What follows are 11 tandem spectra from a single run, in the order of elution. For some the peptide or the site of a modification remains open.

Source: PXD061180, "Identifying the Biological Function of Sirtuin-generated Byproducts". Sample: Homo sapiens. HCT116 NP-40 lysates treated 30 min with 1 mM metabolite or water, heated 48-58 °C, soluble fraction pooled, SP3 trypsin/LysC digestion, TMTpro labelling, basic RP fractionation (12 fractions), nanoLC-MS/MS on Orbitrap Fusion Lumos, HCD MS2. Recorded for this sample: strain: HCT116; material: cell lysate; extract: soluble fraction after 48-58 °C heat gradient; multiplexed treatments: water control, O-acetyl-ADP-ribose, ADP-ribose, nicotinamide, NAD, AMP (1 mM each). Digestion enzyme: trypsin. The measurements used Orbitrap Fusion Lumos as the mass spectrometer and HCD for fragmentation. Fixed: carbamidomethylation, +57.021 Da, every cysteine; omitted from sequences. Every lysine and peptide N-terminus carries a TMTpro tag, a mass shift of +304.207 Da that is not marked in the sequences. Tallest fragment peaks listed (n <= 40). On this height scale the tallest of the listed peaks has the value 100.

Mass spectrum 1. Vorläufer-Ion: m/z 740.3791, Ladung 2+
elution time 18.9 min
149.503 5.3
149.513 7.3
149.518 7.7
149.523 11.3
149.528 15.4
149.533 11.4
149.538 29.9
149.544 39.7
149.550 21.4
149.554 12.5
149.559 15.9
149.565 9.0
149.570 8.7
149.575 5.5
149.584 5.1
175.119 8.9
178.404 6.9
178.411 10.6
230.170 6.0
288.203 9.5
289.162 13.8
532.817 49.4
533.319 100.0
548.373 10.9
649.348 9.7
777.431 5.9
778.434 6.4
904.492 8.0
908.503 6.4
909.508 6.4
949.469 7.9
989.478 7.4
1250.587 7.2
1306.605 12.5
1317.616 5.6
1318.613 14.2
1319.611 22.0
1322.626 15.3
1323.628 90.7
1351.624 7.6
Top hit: GESAWNLENR
Assignment confidence: fairly confident, 85%
Molecular formula: C57[13C]7H99N17[15N]2O21; Monoisotopic mass: 1478.7438 Da; Intensity explained: 7%; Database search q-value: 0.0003; Protein: Phosphoglycerate mutase 1 (PGAM1, P18669); Residues: 12-21
Annotation:
149.503 5.3 none
149.513 7.3 none
149.518 7.7 none
149.523 11.3 none
149.528 15.4 none
149.533 11.4 none
149.538 29.9 none
149.544 39.7 none
149.550 21.4 none
149.554 12.5 none
149.559 15.9 none
149.565 9.0 none
149.570 8.7 none
149.575 5.5 none
149.584 5.1 none
175.119 8.9 y1+
178.404 6.9 none
178.411 10.6 none
230.170 6.0 none
288.203 9.5 none
289.162 13.8 y2+
532.817 49.4 none
533.319 100.0 none
548.373 10.9 none
649.348 9.7 b4+
777.431 5.9 none
778.434 6.4 none
904.492 8.0 none
908.503 6.4 none
909.508 6.4 none
949.469 7.9 b6+
989.478 7.4 y8+
1250.587 7.2 none
1306.605 12.5 none
1317.616 5.6 none
1318.613 14.2 none
1319.611 22.0 none
1322.626 15.3 none
1323.628 90.7 none
1351.624 7.6 none

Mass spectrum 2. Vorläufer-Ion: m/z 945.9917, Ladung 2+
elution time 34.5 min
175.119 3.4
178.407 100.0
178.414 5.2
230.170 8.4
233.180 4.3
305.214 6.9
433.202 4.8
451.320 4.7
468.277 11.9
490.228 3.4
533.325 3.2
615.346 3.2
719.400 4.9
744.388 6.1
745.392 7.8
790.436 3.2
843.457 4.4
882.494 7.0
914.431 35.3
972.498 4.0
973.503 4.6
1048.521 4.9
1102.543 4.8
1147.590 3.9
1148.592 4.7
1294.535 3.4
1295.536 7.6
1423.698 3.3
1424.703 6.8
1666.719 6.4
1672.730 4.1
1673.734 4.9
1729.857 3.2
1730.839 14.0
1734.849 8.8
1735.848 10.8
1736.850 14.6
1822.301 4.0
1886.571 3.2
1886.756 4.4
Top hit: YFEVEEAD[-18.0106]GNK
Assignment confidence: fairly confident, 85%
Molecular formula: C73[13C]14H129N15[15N]4O27; Monoisotopic mass: 1889.9656 Da; Intensity explained: 20%; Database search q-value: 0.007; Protein: Oxygen-dependent coproporphyrinogen-III oxidase, mitochondrial (CPOX, P36551); Residues: 263-273
Annotation:
175.119 3.4 none
178.407 100.0 none
178.414 5.2 none
230.170 8.4 none
233.180 4.3 none
305.214 6.9 cleaved tag
433.202 4.8 none
451.320 4.7 y1+
468.277 11.9 b1+
490.228 3.4 none
533.325 3.2 none
615.346 3.2 b2+
719.400 4.9 y4+
744.388 6.1 b3+
745.392 7.8 none
790.436 3.2 y5+
843.457 4.4 b4+
882.494 7.0 none
914.431 35.3 none
972.498 4.0 b5+
973.503 4.6 b5+ isotope
1048.521 4.9 y7+
1102.543 4.8 none
1147.590 3.9 y8+
1148.592 4.7 y8+ isotope
1294.535 3.4 none
1295.536 7.6 none
1423.698 3.3 y10+
1424.703 6.8 none
1666.719 6.4 none
1672.730 4.1 none
1673.734 4.9 none
1729.857 3.2 none
1730.839 14.0 none
1734.849 8.8 none
1735.848 10.8 none
1736.850 14.6 none
1822.301 4.0 none
1886.571 3.2 none
1886.756 4.4 none

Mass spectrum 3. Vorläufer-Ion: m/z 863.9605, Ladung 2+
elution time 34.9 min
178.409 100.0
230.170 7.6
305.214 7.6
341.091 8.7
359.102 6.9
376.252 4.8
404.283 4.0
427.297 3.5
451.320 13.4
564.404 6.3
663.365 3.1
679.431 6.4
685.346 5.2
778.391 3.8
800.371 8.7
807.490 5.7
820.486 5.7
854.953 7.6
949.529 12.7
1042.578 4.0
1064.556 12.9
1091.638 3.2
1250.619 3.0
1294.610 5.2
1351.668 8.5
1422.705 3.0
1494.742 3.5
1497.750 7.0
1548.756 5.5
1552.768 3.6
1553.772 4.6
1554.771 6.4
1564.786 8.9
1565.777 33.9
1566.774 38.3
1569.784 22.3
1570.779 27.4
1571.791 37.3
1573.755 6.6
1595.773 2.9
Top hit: no confident match

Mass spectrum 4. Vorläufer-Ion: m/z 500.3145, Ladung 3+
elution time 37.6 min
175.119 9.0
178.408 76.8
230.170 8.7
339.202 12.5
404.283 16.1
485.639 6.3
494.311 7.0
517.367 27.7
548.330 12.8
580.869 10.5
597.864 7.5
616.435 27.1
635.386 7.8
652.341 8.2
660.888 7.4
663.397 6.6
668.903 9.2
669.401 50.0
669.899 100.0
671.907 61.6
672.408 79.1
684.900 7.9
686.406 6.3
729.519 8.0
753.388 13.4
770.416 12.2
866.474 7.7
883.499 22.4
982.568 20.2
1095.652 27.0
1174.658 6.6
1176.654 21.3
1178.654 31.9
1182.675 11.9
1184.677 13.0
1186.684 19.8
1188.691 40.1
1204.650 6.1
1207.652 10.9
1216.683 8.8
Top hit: VLVLTGLQD[-18.0106]VR
Assignment confidence: leaning, 75%
Alternatives: VLVLT[-18.0106]GLQDVR [doubtful, 5%]
Localization is not certain.
Protein: RAB6A-GEF complex partner protein 2 (RGP1, Q92546); Residues: 158-168
Annotation under the best match:
175.119 9.0 y1+
178.408 76.8 none
230.170 8.7 none
339.202 12.5 none
404.283 16.1 b1+
485.639 6.3 none
494.311 7.0 precursor-H2O+++
517.367 27.7 b2+
548.330 12.8 y10++
580.869 10.5 none
597.864 7.5 none
616.435 27.1 b3+
635.386 7.8 none
652.341 8.2 y6-NH3+
660.888 7.4 none
663.397 6.6 none
668.903 9.2 none
669.401 50.0 none
669.899 100.0 none
671.907 61.6 none
672.408 79.1 none
684.900 7.9 none
686.406 6.3 none
729.519 8.0 b4+
753.388 13.4 y7-NH3+
770.416 12.2 y7+
866.474 7.7 y8-NH3+
883.499 22.4 y8+
982.568 20.2 y9+
1095.652 27.0 y10+
1174.658 6.6 none
1176.654 21.3 none
1178.654 31.9 none
1182.675 11.9 none
1184.677 13.0 none
1186.684 19.8 none
1188.691 40.1 none
1204.650 6.1 none
1207.652 10.9 none
1216.683 8.8 none

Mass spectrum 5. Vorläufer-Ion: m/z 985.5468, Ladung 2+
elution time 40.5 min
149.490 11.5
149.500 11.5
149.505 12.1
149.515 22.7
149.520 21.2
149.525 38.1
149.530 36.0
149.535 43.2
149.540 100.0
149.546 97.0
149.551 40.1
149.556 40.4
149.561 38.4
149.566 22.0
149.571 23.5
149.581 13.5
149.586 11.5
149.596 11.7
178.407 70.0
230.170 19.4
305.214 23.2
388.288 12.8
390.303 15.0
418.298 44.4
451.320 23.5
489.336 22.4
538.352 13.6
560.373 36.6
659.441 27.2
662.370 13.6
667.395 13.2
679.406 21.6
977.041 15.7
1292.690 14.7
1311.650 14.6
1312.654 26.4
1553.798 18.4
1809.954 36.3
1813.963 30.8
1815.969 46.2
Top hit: LAAVTYN[-17.0265]GVDNNK
Assignment confidence: leaning, 65%
Annotation:
149.490 11.5 none
149.500 11.5 none
149.505 12.1 none
149.515 22.7 none
149.520 21.2 none
149.525 38.1 none
149.530 36.0 none
149.535 43.2 none
149.540 100.0 none
149.546 97.0 none
149.551 40.1 none
149.556 40.4 none
149.561 38.4 none
149.566 22.0 none
149.571 23.5 none
149.581 13.5 none
149.586 11.5 none
149.596 11.7 none
178.407 70.0 none
230.170 19.4 none
305.214 23.2 cleaved tag
388.288 12.8 none
390.303 15.0 a1+
418.298 44.4 b1+
451.320 23.5 y1+
489.336 22.4 b2+
538.352 13.6 none
560.373 36.6 b3+
659.441 27.2 b4+
662.370 13.6 none
667.395 13.2 none
679.406 21.6 y3+
977.041 15.7 precursor-NH3++
1292.690 14.7 none
1311.650 14.6 y9+
1312.654 26.4 none
1553.798 18.4 none
1809.954 36.3 none
1813.963 30.8 none
1815.969 46.2 none

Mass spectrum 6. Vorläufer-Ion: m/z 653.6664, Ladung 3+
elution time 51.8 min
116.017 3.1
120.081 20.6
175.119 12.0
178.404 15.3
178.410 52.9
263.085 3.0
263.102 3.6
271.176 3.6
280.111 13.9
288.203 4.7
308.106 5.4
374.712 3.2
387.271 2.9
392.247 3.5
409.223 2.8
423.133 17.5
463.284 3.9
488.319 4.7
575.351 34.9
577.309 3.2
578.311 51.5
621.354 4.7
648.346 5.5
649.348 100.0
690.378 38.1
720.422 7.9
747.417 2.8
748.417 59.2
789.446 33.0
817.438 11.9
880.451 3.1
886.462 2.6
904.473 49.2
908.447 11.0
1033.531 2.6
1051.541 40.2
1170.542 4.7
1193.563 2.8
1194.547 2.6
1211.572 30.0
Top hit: SADAVCFDVDSTVIR
Assignment confidence: confident, 99%
Molecular formula: C77[13C]7H136N20[15N]2O29S; Monoisotopic mass: 1957.9740 Da; Intensity explained: 85%; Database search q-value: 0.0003; Protein: Phosphoserine phosphatase (PSPH, P78330); Residues: 13-27
Annotation:
116.017 3.1 none
120.081 20.6 immonium F
175.119 12.0 y1+
178.404 15.3 none
178.410 52.9 none
263.085 3.0 none
263.102 3.6 int. FD
271.176 3.6 y2-NH3+
280.111 13.9 int. CF-CO
288.203 4.7 y2+
308.106 5.4 int. CF
374.712 3.2 none
387.271 2.9 y3+
392.247 3.5 b1+
409.223 2.8 none
423.133 17.5 int. CFD
463.284 3.9 b2+
488.319 4.7 y4+
575.351 34.9 y5+
577.309 3.2 none
578.311 51.5 b3+
621.354 4.7 a4+
648.346 5.5 none
649.348 100.0 b4+
690.378 38.1 y6+
720.422 7.9 a5+
747.417 2.8 none
748.417 59.2 b5+
789.446 33.0 y7+
817.438 11.9 none
880.451 3.1 a6+
886.462 2.6 y8-H2O+
904.473 49.2 y8+
908.447 11.0 b6+
1033.531 2.6 y9-H2O+
1051.541 40.2 y9+
1170.542 4.7 b8+
1193.563 2.8 y10-H2O+
1194.547 2.6 y10-NH3+
1211.572 30.0 y10+

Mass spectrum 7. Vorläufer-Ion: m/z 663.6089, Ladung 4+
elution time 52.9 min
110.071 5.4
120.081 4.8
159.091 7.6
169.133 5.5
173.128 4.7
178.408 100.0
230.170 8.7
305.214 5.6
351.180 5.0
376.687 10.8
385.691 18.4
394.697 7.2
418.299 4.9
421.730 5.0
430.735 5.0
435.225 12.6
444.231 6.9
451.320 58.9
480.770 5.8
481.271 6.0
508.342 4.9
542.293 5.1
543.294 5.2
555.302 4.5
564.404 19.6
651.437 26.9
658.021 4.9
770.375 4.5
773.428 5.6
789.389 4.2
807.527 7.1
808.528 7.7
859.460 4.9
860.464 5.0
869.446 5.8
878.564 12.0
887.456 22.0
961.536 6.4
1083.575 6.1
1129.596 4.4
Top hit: HGDSSVPVWSGM[+15.9949]NVAGVSLK
Assignment confidence: leaning, 80%
Alternatives: HGDSSVPVW[+15.9949]SGMNVAGVSLK [doubtful, 5%]
Localization is not certain.
Protein: L-lactate dehydrogenase A chain (LDHA, P00338); Residues: 193-212
Annotation under the best match:
110.071 5.4 immonium H
120.081 4.8 none
159.091 7.6 immonium W
169.133 5.5 none
173.128 4.7 none
178.408 100.0 none
230.170 8.7 none
305.214 5.6 cleaved tag
351.180 5.0 b4++
376.687 10.8 none
385.691 18.4 b5-H2O++
394.697 7.2 b5++
418.299 4.9 none
421.730 5.0 none
430.735 5.0 none
435.225 12.6 b6-H2O++
444.231 6.9 b6++
451.320 58.9 y1+
480.770 5.8 none
481.271 6.0 none
508.342 4.9 none
542.293 5.1 b8++
543.294 5.2 none
555.302 4.5 none
564.404 19.6 y2+
651.437 26.9 y3+
658.021 4.9 none
770.375 4.5 b5-H2O+
773.428 5.6 none
789.389 4.2 none
807.527 7.1 y5+
808.528 7.7 none
859.460 4.9 a6+
860.464 5.0 a6+ isotope
869.446 5.8 b6-H2O+
878.564 12.0 y6+
887.456 22.0 b6+
961.536 6.4 none
1083.575 6.1 b8+
1129.596 4.4 none

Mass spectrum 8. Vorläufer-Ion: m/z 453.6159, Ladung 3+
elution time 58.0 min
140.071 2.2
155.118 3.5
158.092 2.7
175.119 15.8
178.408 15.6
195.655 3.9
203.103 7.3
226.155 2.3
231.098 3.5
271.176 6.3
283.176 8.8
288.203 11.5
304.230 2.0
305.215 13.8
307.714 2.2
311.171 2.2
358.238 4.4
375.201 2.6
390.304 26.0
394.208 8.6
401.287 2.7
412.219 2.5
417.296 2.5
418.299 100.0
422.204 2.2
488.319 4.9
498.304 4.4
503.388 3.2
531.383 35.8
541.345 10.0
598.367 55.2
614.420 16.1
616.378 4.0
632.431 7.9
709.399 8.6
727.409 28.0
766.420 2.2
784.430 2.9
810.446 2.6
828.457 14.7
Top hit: not identified

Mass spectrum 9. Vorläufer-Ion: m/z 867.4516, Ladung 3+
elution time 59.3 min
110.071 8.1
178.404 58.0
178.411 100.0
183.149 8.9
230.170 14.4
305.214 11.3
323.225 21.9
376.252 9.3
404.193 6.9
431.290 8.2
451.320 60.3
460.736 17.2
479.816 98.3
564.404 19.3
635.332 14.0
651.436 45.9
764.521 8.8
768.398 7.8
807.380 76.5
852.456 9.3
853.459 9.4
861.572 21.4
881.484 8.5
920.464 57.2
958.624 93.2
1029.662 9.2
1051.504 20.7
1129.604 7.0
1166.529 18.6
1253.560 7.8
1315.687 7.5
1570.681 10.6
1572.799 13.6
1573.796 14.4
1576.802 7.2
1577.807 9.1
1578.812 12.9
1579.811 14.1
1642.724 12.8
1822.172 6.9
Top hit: AGSDGDIMDSSTEAPPISIK as its M+1 isotope
Assignment confidence: confident, 99%
Molecular formula: C98[13C]14H185N23[15N]4O40S; Monoisotopic mass: 2598.3344 Da; Intensity explained: 61%; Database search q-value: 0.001; Protein: Capping protein, Arp2/3 and myosin-I linker protein 2 (CARMIL2, Q6F5E8); Residues: 1244-1263
Annotation:
110.071 8.1 none
178.404 58.0 none
178.411 100.0 none
183.149 8.9 none
230.170 14.4 none
305.214 11.3 cleaved tag
323.225 21.9 none
376.252 9.3 b1+
404.193 6.9 none
431.290 8.2 y5++
451.320 60.3 y1+
460.736 17.2 none
479.816 98.3 y6++
564.404 19.3 y2+
635.332 14.0 b4+
651.436 45.9 y3+
764.521 8.8 y4+
768.398 7.8 none
807.380 76.5 b6+
852.456 9.3 none
853.459 9.4 none
861.572 21.4 y5+
881.484 8.5 none
920.464 57.2 b7+
958.624 93.2 y6+
1029.662 9.2 y7+
1051.504 20.7 b8+
1129.604 7.0 none
1166.529 18.6 b9+
1253.560 7.8 b10+
1315.687 7.5 none
1570.681 10.6 b13+
1572.799 13.6 none
1573.796 14.4 none
1576.802 7.2 none
1577.807 9.1 none
1578.812 12.9 none
1579.811 14.1 none
1642.724 12.8 none
1822.172 6.9 none

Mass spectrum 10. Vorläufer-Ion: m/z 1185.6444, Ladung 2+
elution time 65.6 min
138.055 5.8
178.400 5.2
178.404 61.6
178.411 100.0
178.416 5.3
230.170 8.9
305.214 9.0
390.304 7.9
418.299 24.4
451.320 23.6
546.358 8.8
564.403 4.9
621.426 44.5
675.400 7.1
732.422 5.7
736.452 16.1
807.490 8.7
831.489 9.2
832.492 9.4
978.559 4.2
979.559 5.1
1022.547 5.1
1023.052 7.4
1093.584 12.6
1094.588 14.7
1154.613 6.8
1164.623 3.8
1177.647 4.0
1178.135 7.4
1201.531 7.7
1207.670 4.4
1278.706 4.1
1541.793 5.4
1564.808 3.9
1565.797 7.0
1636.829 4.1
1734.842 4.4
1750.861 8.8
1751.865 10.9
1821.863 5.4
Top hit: IQEGVFDINNEAN[+0.9840]GIK
Assignment confidence: confident, 99%
Molecular formula: C92[13C]14H170N22[15N]4O34; Monoisotopic mass: 2369.2724 Da; Intensity explained: 44%; Protein: Ras-related protein Rab-2A (RAB2A, P61019); Residues: 171-186
Annotation:
138.055 5.8 none
178.400 5.2 none
178.404 61.6 none
178.411 100.0 none
178.416 5.3 none
230.170 8.9 none
305.214 9.0 cleaved tag
390.304 7.9 a1+
418.299 24.4 b1+
451.320 23.6 y1+
546.358 8.8 b2+
564.403 4.9 y2+
621.426 44.5 y3+
675.400 7.1 b3+
732.422 5.7 b4+
736.452 16.1 y4+
807.490 8.7 y5+
831.489 9.2 b5+
832.492 9.4 b5+ isotope
978.559 4.2 b6+
979.559 5.1 b6+ isotope
1022.547 5.1 none
1023.052 7.4 none
1093.584 12.6 b7+
1094.588 14.7 b7+ isotope
1154.613 6.8 none
1164.623 3.8 y8+
1177.647 4.0 none
1178.135 7.4 none
1201.531 7.7 none
1207.670 4.4 none
1278.706 4.1 none
1541.793 5.4 none
1564.808 3.9 none
1565.797 7.0 none
1636.829 4.1 none
1734.842 4.4 none
1750.861 8.8 none
1751.865 10.9 none
1821.863 5.4 none

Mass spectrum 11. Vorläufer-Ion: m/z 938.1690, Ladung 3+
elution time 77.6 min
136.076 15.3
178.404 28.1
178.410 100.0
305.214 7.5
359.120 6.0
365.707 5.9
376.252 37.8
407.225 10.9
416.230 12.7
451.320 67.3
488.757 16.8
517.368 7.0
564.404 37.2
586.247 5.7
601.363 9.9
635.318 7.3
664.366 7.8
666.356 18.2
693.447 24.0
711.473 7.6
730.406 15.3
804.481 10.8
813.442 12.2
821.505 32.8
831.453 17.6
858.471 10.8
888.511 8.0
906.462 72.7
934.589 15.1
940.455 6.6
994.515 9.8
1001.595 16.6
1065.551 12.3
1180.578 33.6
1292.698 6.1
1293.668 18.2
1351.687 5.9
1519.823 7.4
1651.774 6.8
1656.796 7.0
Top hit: APQETYADIGGLDN[+0.9840]QIQEIK
Assignment confidence: leaning, 75%
Alternatives: APQETYADIGGLDNQ[+0.9840]IQEIK [doubtful, 25%]
Localization is not certain.
Protein: 26S proteasome regulatory subunit 4 (PSMC1, P62191); Residues: 179-198
Annotation under the best match:
136.076 15.3 immonium Y
178.404 28.1 none
178.410 100.0 none
305.214 7.5 cleaved tag
359.120 6.0 int. DN[+0.9840]Q
365.707 5.9 none
376.252 37.8 b1+
407.225 10.9 none
416.230 12.7 none
451.320 67.3 y1+
488.757 16.8 none
517.368 7.0 none
564.404 37.2 y2+
586.247 5.7 none
601.363 9.9 b3+
635.318 7.3 none
664.366 7.8 none
666.356 18.2 none
693.447 24.0 y3+
711.473 7.6 none
730.406 15.3 b4+
804.481 10.8 y4-NH3+
813.442 12.2 b5-H2O+
821.505 32.8 y4+
831.453 17.6 b5+
858.471 10.8 none
888.511 8.0 none
906.462 72.7 none
934.589 15.1 y5+
940.455 6.6 none
994.515 9.8 b6+
1001.595 16.6 none
1065.551 12.3 b7+
1180.578 33.6 b8+
1292.698 6.1 y8+
1293.668 18.2 b9+
1351.687 5.9 none
1519.823 7.4 y11+
1651.774 6.8 none
1656.796 7.0 none